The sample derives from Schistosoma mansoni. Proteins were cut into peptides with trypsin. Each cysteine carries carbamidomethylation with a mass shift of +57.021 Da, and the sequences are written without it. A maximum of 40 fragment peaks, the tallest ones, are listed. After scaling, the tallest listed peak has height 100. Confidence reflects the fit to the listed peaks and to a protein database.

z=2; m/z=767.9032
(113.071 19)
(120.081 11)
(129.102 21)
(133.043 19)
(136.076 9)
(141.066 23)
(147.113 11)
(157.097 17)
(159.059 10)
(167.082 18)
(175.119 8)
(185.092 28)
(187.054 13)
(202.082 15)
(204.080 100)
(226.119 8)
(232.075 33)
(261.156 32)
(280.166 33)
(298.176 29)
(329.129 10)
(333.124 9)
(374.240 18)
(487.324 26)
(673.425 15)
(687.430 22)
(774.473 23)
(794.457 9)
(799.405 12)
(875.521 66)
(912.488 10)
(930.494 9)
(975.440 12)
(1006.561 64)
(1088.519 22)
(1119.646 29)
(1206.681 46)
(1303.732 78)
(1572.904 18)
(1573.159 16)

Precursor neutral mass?
That works out to 1533.792 Da: (m/z − 1.00728) × 2.

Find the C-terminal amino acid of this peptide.
Residue: lysine (K).

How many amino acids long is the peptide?
The peptide is 14 residues long.

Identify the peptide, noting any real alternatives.
CAPSLMTTSVLLNK
Match confidence: very strong

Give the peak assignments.
| m/z | ion |
|---|---|
| 147.113 | y1 |
| 261.156 | y2 |
| 374.240 | y3 |
| 487.324 | y4 |
| 673.425 | y6 |
| 774.473 | y7 |
| 875.521 | y8 |
| 1006.561 | y9 |
| 1119.646 | y10 |
| 1206.681 | y11 |
| 1303.732 | y12 |
| 232.075 | b2 |
| 329.129 | b3 |
| 129.102 | y1-H2O |
| 133.043 | a1 |
| 204.080 | a2 |
| 157.097 | int(PS-CO) |
| 167.082 | int(PS-H2O) |
| 185.092 | int(PS) |
| 280.166 | int(PSL-H2O) |
| 298.176 | int(PSL) |